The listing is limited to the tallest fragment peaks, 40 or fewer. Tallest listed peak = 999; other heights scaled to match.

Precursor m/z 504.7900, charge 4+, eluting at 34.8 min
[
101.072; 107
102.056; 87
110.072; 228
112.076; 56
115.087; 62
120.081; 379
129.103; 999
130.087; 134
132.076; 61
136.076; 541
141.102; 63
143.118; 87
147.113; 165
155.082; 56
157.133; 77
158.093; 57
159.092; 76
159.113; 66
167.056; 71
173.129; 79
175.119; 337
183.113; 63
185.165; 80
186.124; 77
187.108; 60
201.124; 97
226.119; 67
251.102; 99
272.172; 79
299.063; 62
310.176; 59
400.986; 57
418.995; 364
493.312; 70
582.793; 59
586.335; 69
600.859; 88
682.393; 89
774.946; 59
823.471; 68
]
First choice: KNQPGKYSQLVVETIRR 90%
Mods: none; Theoretical neutral mass: 2015.1276 Da; Error: +1.6 ppm; Protein's organism: Homo sapiens; Measured neutral mass: 2015.131 Da; Residues the ladder does not order: K1-Q3, G5-K6, S8-Q9, L10-R16
Annotation: y1 at 175.119, y8(2+) at 493.312, y10(2+) at 600.859, y11(2+) at 682.393, y13(2+) at 774.946, y14(2+) at 823.471, y1-NH3 at 158.093, b2-NH3 at 226.119, imm(Q) at 101.072, imm(E) at 102.056, imm(Y) at 136.076

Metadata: Material from Homo sapiens was analysed. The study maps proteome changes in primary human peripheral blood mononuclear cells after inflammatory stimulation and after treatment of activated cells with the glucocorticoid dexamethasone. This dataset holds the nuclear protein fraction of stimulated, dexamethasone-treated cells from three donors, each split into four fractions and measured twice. The sample: material: peripheral blood mononuclear cells; treatment: inflammatory stimulation plus dexamethasone; extract: nuclear proteins; method: Q Exactive LC-MS/MS. The protein sample was treated with trypsin for digestion. Fragmentation was carried out by HCD.